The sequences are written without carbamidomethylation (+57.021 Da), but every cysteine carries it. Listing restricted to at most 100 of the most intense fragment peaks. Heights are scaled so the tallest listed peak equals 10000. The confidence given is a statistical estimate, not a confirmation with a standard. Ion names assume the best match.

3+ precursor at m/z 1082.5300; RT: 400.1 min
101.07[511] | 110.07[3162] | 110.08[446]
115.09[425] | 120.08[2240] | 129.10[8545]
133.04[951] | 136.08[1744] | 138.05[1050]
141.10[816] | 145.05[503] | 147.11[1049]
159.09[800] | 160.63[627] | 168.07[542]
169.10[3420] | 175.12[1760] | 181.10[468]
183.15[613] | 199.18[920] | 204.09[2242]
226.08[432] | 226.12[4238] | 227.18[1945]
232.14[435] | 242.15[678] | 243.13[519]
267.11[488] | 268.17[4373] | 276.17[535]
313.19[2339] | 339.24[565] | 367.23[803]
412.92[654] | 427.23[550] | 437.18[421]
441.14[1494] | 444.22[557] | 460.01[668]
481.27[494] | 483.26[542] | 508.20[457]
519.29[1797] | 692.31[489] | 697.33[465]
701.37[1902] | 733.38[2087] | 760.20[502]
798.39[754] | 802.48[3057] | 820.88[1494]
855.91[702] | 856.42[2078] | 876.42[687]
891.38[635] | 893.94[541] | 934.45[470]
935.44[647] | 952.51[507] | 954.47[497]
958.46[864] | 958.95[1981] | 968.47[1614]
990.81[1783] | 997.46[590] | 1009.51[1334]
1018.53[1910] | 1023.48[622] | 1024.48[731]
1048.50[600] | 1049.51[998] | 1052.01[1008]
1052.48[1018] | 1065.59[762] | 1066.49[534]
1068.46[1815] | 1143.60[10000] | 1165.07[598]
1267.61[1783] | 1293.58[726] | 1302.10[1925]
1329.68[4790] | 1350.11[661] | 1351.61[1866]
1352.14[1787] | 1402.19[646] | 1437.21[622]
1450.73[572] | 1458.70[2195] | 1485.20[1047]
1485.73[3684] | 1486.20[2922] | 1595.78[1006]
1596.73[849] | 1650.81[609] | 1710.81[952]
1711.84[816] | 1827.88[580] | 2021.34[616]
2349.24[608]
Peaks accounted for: 175.12 -> y1, 519.29 -> y5, 802.48 -> y8, 1143.60 -> y11, 1329.68 -> y12, 1458.70 -> y13, 1595.78 -> y14, 798.39 -> y14^2+, 1165.07 -> y20^2+, 1352.14 -> y23^2+, 1437.21 -> y25^2+, 958.46 -> y25^3+, 1485.73 -> y26^2+, 990.81 -> y26^3+, 276.17 -> b2, 1650.81 -> b14, 958.95 -> b16^2+, 1052.01 -> b17^2+, 1293.58 -> y22-H2O^2+, 427.23 -> b4-NH3, 313.19 -> b6-NH3^2+, 268.17 -> internal PAV, 367.23 -> internal PAVV, 110.07 -> H immonium, 120.08 -> F immonium, 133.04 -> C(cam) immonium, 159.09 -> W immonium
Suggested sequence: KFPAVVN[Deamidated]CTAIDWFHEWPEDALVSVSAR
Probability correct: 80%
Competing matches: KFPAVVNCTAIDWFHEWPEDALVSVSAR as its M+1 isotope, 10%
Source protein: Dynein axonemal heavy chain 17 (DNAH17, Q9UFH2)
Protein positions: 2944-2971

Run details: Taxon: Homo sapiens. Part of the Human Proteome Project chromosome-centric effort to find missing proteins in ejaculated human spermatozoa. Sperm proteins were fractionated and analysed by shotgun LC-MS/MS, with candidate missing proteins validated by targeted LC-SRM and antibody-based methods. Conditions of this sample: material: ejaculated spermatozoa. The protease used was trypsin. Fragmentation | HCD.